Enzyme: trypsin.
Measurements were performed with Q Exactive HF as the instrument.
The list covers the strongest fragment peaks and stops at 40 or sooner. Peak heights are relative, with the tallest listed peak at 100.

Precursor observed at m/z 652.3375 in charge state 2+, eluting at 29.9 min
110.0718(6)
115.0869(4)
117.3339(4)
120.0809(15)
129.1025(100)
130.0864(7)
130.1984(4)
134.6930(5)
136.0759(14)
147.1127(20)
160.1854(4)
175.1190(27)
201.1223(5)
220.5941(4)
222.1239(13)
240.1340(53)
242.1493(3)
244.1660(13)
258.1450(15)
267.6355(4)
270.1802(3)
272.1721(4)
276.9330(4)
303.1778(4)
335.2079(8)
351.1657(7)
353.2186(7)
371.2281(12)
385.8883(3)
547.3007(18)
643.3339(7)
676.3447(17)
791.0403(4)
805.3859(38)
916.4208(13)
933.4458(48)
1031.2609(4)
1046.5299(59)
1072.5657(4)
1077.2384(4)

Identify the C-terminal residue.
Arginine (R)

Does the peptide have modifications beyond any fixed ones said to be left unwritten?
The answer is no.

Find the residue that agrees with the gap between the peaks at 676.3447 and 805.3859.
gap=129.0412; residue=glutamate (E); residue mass=129.0426

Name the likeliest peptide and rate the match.
EKLQEEMLQR
P(correct): 0.99

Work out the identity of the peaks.
m/z 175.1190: y1
m/z 303.1778: y2
m/z 547.3007: y4
m/z 676.3447: y5
m/z 805.3859: y6
m/z 933.4458: y7
m/z 1046.5299: y8
m/z 258.1450: b2
m/z 371.2281: b3
m/z 916.4208: y7-NH3
m/z 240.1340: b2-H2O
m/z 353.2186: b3-H2O
m/z 643.3339: parent-H2O 2+
m/z 242.1493: int LQ